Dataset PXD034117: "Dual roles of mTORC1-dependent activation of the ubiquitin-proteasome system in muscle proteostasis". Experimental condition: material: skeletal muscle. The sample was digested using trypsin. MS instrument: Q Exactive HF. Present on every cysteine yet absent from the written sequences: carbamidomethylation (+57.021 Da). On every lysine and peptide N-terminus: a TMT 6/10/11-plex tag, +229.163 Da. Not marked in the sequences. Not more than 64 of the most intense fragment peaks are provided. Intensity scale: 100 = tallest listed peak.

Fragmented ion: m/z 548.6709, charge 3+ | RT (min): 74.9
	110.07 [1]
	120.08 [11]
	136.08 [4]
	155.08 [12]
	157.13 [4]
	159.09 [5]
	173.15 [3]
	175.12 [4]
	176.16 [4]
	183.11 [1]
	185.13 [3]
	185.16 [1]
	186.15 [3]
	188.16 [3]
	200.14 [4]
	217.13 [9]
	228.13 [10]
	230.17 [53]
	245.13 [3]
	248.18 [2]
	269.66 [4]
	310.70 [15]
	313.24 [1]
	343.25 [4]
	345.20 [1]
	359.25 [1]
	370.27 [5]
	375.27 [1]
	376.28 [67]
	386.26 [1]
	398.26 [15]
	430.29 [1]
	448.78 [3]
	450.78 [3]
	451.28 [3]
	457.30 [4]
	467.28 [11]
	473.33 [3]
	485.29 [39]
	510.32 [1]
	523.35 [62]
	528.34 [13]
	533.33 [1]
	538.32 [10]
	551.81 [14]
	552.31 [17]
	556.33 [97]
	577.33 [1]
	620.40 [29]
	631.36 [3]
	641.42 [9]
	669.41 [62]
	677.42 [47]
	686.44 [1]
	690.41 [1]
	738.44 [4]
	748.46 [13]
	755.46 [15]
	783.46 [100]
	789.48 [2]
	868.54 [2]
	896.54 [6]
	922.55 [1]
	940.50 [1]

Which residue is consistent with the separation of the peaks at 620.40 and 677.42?
A gap of 57.02 fits glycine (G), residue mass 57.02.

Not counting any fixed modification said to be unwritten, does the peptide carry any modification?
Modifications to report: none.

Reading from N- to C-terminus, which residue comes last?
It is lysine (K).

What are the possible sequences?
PASALNLAGPFK (prob. 0.99)

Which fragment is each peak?
120.08 (imm. F), 155.08 (int. GP), 157.13 (int. AL-28), 185.13 (int. AL), 200.14 (int. LN-28), 217.13 (int. PF-28), 228.13 (int. LN), 230.17 (whole tag), 245.13 (int. PF), 310.70 (y3^2+), 359.25 (y1-17), 370.27 (a2), 376.28 (y1), 398.26 (b2), 457.30 (a3), 467.28 (b3-18), 485.29 (b3), 523.35 (y2), 528.34 (a4), 538.32 (b4-18), 556.33 (b4), 620.40 (y3), 641.42 (a5), 669.41 (b5), 677.42 (y4), 748.46 (y5), 755.46 (a6), 783.46 (b6), 868.54 (a7), 896.54 (b7)